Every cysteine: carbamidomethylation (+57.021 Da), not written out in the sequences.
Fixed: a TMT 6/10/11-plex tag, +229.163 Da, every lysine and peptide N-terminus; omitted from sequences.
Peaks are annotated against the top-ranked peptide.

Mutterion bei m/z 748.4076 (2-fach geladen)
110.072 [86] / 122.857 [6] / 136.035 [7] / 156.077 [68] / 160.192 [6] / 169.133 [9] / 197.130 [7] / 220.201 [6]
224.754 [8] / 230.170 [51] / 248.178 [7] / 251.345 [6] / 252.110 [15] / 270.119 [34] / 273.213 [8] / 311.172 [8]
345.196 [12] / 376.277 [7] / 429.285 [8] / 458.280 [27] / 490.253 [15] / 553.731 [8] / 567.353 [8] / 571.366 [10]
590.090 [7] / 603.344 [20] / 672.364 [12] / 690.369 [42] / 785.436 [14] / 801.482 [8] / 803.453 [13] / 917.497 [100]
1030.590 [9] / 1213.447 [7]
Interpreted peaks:
b(6): 917.497
immonium H: 110.072
y(1): 156.077
tag ion: 230.170
b(4): 690.369
y(2): 270.119
b(2): 490.253
y(2)-H2O: 252.110
b(5)-H2O: 785.436
b(5): 803.453
b(4)-H2O: 672.364
int. PV-CO: 169.133
int. PVN: 311.172
int. PV: 197.130
Call: MELSLNIPVNH (prob. 0.99)
Modified residues: only the fixed ones
Chemical formula: C63[13C]4H111N16[15N]O19S
Mass error: -4.1 ppm
Explained intensity: 72%
Source protein: Receptor-interacting serine/threonine-protein kinase 2 (RIPK2, O43353)
Location: 329-339
Species: Homo sapiens
Precursor neutral mass: 1494.801 Da
Stretches of unproven order: M1-E2, L3-S4, I7-V9

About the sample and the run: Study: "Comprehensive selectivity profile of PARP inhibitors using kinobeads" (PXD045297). Sample origin: Homo sapiens. Sample details: material: lysate mix of HEK293, K-562, HepG2 cells and placenta; method: kinobeads pull-down, TMT labelled. Protein digestion was performed with trypsin.